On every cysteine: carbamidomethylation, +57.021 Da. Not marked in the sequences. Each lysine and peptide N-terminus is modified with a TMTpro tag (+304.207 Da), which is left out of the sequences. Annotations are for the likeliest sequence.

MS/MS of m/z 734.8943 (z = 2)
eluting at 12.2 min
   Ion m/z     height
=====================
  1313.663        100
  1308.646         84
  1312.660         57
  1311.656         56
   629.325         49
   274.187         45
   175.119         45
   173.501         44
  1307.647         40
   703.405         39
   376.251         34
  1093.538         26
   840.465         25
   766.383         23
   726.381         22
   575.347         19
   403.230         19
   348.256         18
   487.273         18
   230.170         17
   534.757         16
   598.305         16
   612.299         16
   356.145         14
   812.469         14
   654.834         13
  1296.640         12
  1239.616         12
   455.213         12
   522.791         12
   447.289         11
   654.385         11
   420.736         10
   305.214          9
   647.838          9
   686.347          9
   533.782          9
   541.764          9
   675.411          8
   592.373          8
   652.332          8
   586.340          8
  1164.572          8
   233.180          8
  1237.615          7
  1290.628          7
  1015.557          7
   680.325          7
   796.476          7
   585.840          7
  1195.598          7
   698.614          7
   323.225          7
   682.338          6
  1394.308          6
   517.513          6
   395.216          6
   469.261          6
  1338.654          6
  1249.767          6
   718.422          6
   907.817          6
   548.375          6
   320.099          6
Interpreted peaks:
- y1, 175.119
- y2, 274.187
- cleaved tag, 305.214
- a1, 348.256
- int PEE, 356.145
- b1, 376.251
- y3, 403.230
- b5++, 420.736
- b2, 447.289
- int PEEV, 455.213
- b6++, 469.261
- b7++, 533.782
- b3, 575.347
- b8++, 598.305
- y5-NH3, 612.299
- y5, 629.325
- b9++, 647.838
- a4, 675.411
- b4, 703.405
- precursor-NH3++, 726.381
- y6, 766.383
- a5, 812.469
- b5, 840.465
- y9, 1093.538
- b8, 1195.598
Candidate peptides:
* AAQQHPEEVR (99%)
Chemical formula: C56[13C]7H102N18[15N]2O20 | Calculated mass: 1467.7755 Da | Mass error: -1.0 ppm | Intensity explained: 43%

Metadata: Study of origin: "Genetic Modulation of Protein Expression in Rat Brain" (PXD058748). Species of origin: Rattus norvegicus. Recorded for this sample: material: whole brain. Proteolytic enzyme: trypsin. Instrument: Orbitrap Fusion (fragmentation by HCD).